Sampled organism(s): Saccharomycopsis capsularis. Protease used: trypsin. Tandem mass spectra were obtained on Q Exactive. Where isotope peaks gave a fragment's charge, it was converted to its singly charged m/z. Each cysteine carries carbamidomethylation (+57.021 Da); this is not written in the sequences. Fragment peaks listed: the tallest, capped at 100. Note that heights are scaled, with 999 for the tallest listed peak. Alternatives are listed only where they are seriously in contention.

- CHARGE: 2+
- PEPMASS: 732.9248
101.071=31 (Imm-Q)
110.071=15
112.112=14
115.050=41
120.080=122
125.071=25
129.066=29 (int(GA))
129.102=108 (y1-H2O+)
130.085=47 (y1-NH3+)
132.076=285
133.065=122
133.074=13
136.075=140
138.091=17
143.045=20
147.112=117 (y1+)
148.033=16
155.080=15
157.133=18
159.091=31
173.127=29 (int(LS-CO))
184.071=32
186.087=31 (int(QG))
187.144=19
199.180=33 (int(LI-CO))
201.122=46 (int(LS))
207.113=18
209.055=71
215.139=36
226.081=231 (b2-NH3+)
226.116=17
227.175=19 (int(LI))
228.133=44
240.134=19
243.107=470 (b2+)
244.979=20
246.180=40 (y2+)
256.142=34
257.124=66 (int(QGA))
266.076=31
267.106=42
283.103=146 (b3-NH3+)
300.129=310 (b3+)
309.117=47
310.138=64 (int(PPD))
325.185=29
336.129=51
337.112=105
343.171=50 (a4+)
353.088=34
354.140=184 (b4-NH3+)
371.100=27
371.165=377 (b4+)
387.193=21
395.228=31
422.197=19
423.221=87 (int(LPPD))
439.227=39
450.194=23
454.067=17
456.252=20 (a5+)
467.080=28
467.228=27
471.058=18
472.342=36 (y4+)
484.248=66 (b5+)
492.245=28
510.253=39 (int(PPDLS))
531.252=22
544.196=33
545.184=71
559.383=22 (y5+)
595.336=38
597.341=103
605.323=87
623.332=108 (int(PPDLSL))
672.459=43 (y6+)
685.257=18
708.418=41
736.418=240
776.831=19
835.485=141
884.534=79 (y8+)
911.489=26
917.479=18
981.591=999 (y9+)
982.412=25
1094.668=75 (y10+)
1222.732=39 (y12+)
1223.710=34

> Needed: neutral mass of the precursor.
Evaluating 2 × (m/z − 1.00728) gives 1463.835 Da.

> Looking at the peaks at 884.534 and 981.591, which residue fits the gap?
A residue mass of 97.053, that of proline (P), matches the observed gap of 97.057.

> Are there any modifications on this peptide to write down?
No, none.

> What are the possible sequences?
{"NQGALPPDLSLIVK": 0.99}

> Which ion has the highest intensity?
m/z 981.591 represents y9+, namely the last 9 residues (PPDLSLIVK), charge 1+.

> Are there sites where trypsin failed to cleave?
There are none.